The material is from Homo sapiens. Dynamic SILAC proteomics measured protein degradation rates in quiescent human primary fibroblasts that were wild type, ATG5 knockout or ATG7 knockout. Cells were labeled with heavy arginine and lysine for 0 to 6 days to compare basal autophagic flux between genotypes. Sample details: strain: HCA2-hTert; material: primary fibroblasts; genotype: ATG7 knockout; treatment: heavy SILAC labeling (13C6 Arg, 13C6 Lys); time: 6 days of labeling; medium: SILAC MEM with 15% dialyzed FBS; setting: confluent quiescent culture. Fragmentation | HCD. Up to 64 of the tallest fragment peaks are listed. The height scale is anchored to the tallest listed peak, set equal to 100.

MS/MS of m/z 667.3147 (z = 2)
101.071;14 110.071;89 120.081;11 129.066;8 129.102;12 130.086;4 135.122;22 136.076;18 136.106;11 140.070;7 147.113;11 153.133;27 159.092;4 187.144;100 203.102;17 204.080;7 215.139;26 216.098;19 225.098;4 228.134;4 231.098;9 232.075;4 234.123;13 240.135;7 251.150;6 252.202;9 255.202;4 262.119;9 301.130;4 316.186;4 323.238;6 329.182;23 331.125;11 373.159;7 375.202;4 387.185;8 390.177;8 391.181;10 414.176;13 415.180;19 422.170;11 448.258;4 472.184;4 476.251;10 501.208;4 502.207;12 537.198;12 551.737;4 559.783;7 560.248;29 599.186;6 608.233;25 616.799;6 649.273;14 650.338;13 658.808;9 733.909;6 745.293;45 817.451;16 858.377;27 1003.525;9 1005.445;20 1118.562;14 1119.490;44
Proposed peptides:
  TINFLHADC[+57.0215]DK: high
Calculated mass: 1332.6132 Da
Error: +1.2 ppm
Protein: Endoplasmic reticulum resident protein 44 (ERP44, Q9BS26)
Protein positions: 293-303
Measured neutral mass: 1332.615 Da
Stretches of unproven order: T1-I2, C9-D10
Fragment matches: 110.071 imm. H, 120.081 imm. F, 129.102 y1-18, 130.086 y1-17, 147.113 y1, 187.144 a2, 215.139 b2, 228.134 int. IN, 234.123 int. NF-28, 251.150 int. LH, 262.119 int. NF, 329.182 b3, 375.202 int. INF, 422.170 y3, 448.258 a4, 476.251 b4, 537.198 y4, 551.737 y9-17^2, 560.248 y9^2, 608.233 y5, 745.293 y6, 858.377 y7, 1005.445 y8, 1119.490 y9